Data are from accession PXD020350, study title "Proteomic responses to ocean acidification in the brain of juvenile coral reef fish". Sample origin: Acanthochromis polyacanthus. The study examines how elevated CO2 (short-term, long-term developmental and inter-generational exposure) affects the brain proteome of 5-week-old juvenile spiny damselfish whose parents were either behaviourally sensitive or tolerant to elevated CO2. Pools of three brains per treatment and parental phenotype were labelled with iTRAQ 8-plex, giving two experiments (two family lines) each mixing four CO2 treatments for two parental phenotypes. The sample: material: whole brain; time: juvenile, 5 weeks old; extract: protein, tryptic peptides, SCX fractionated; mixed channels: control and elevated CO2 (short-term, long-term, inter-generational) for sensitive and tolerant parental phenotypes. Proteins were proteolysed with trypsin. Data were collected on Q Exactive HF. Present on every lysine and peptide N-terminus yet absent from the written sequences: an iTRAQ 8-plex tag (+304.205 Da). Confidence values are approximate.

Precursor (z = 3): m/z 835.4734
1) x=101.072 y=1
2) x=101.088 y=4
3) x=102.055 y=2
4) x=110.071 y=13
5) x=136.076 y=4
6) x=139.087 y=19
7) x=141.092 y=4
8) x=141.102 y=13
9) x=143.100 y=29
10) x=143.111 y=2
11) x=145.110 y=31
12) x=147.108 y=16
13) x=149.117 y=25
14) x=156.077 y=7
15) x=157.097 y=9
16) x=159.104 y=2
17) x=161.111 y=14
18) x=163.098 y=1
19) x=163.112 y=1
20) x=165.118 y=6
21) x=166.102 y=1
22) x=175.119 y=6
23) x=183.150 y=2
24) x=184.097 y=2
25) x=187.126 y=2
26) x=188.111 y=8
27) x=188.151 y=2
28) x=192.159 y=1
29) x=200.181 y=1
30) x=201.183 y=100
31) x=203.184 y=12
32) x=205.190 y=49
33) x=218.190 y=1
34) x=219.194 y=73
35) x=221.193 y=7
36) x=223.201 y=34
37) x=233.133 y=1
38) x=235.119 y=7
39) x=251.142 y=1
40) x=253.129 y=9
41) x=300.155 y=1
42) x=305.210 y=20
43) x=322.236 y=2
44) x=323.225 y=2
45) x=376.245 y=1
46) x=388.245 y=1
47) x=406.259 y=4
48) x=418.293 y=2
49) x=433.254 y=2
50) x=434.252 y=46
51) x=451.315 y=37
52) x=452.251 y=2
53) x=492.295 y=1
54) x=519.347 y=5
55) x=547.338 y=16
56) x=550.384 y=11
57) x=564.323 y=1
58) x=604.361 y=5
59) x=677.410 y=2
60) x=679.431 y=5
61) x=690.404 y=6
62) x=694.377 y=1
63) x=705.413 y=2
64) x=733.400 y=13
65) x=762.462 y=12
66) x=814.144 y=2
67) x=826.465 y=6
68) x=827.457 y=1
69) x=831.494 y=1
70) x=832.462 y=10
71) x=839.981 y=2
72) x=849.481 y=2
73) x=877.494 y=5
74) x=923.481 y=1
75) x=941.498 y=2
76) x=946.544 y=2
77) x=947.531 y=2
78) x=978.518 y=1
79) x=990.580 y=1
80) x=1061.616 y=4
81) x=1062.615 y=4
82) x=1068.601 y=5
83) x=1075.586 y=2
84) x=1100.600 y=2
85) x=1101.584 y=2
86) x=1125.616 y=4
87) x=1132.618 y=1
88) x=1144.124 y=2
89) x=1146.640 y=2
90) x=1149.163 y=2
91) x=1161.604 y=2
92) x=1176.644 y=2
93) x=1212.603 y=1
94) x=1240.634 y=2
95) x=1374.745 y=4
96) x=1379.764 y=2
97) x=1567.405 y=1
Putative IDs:
1. ELGEVKDALDM[Oxidation]EVK [very high]
Mods: oxidation on M11 | Formula: C88[13C]21H186N25[15N]3O35S | Monoisotopic mass: 2503.3972 Da | Precursor error: +0.5 ppm | Share of listed intensity explained: 28% | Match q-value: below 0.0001 | Precursor neutral mass: 2503.398 Da
Identified fragments:
451.315 → y1
550.384 → y2
679.431 → y3
826.465 → y4
941.498 → y5
1125.616 → y7
1240.634 → y8
434.252 → b1
547.338 → b2
604.361 → b3
733.400 → b4
832.462 → b5
690.404 → b7 2+
839.981 → b10 2+
762.462 → y4-CH4SO
923.481 → y5-H2O
990.580 → y6-CH4SO
1061.616 → y7-CH4SO
1176.644 → y8-CH4SO
877.494 → y10-H2O 2+
406.259 → a1
519.347 → a2
814.144 → parent-CH4SO 3+
300.155 → LGE internal
102.055 → imm E
305.210 → intact tag
1062.615 → y7-CH4SO M+1